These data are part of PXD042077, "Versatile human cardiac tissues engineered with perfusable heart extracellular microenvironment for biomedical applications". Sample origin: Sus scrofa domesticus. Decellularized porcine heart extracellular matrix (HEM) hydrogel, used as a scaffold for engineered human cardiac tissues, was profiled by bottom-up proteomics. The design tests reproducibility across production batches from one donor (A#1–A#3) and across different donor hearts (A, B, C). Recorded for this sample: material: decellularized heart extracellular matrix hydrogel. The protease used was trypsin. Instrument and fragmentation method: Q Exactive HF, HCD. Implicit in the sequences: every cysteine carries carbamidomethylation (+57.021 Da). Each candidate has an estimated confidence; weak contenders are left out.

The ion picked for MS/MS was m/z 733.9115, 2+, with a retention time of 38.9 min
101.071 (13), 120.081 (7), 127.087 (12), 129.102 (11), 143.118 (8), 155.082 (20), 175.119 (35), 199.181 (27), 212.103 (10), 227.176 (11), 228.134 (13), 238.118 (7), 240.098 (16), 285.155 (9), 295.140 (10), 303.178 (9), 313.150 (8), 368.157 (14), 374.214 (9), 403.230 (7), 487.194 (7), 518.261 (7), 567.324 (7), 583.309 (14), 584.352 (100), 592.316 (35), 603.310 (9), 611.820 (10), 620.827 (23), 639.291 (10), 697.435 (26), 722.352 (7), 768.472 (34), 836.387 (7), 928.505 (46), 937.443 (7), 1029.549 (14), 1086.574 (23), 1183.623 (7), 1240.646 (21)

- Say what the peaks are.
  immonium Q 101.071
internal GP-CO 127.087
internal GP 155.082
y1 175.119
a2 199.181
internal GPG 212.103
b2 227.176
y2 303.178
internal GPGT 313.150
y3 374.214
internal PGTCA 487.194
y5-NH3 567.324
y11-H2O^2 583.309
y5 584.352
y11^2 592.316
y12-H2O^2 611.820
y12^2 620.827
y6 697.435
y7 768.472
y8 928.505
y9 1029.549
y10 1086.574
y11 1183.623
y12 1240.646

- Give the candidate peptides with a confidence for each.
  LLGPGTCALPLAQR
Confidence: 99%

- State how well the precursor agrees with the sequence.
  The calculated m/z equals 733.9110; accordingly, the error equals +0.6 ppm.

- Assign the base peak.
  It is y5 at m/z 584.352: the last 5 residues (PLAQR), charge 1+.

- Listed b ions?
  b2.

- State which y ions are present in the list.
  y1, y2, y3, y5, y6, y7, y8, y9, y10, y11 and y12.